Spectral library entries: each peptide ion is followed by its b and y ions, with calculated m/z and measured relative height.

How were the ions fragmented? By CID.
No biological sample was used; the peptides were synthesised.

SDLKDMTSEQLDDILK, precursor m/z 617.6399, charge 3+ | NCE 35
203.066 = 5 b2
244.658 = 2 y4²⁺
260.197 = 8 y2
316.150 = 5 b3
345.660 = 3 b6²⁺
358.713 = 4 y6²⁺
373.281 = 6 y3
396.184 = 5 b7²⁺
422.742 = 24 y7²⁺
439.700 = 2 b8²⁺
444.245 = 5 b4
487.264 = 15 y8²⁺
488.308 = 16 y4
504.221 = 30 b9²⁺
530.780 = 24 y9²⁺
559.272 = 29 b5
568.250 = 55 b10²⁺
581.304 = 16 y10²⁺
603.335 = 66 y5
624.792 = 27 b11²⁺
646.824 = 4 y11²⁺
682.306 = 13 b12²⁺
690.313 = 13 b6
704.337 = 6 y12²⁺
716.419 = 100 y6
739.819 = 8 b13²⁺
768.385 = 15 y13²⁺
791.360 = 31 b7
796.361 = 35 b14²⁺
824.927 = 38 y14²⁺
844.477 = 84 y7
852.903 = 74 b15²⁺
878.392 = 19 b8
882.440 = 2 y15²⁺
973.520 = 8 y8
1007.435 = 17 b9
1060.552 = 4 y9
1135.494 = 8 b10

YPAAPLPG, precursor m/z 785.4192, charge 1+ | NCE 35
332.160 = 3 b3
383.229 = 17 y4
403.198 = 12 b4
454.266 = 8 y5
500.250 = 4 b5
525.303 = 1 y6
613.334 = 100 b6
622.356 = 3 y7
710.387 = 2 b7

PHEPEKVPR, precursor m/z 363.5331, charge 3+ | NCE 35
136.589 = 7 y2²⁺
175.119 = 100 y1
186.124 = 5 y3²⁺
231.111 = 5 b4²⁺
235.119 = 56 b2
250.171 = 10 y4²⁺
272.172 = 47 y2
295.632 = 5 b5²⁺
314.692 = 5 y5²⁺
371.240 = 22 y3
409.214 = 49 b7²⁺
427.740 = 20 y7²⁺
457.740 = 5 b8²⁺
461.214 = 17 b4
496.270 = 44 y8²⁺
499.335 = 25 y4
590.257 = 12 b5
628.378 = 5 y5
718.352 = 3 b6
725.430 = 5 y6

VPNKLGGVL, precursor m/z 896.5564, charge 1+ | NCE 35
439.266 = 7 b4
552.350 = 15 b5
586.392 = 9 y6
609.372 = 7 b6
666.393 = 21 b7
700.435 = 11 y7
765.462 = 100 b8
797.488 = 8 y8

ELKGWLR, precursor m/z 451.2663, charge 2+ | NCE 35
175.119 = 12 y1
243.134 = 5 b2
288.203 = 7 y2
330.203 = 59 y5²⁺
371.229 = 3 b3
386.745 = 100 y6²⁺
428.250 = 7 b4
474.282 = 11 y3
531.304 = 80 y4
614.330 = 2 b5
659.399 = 24 y5
727.414 = 4 b6
772.483 = 2 y6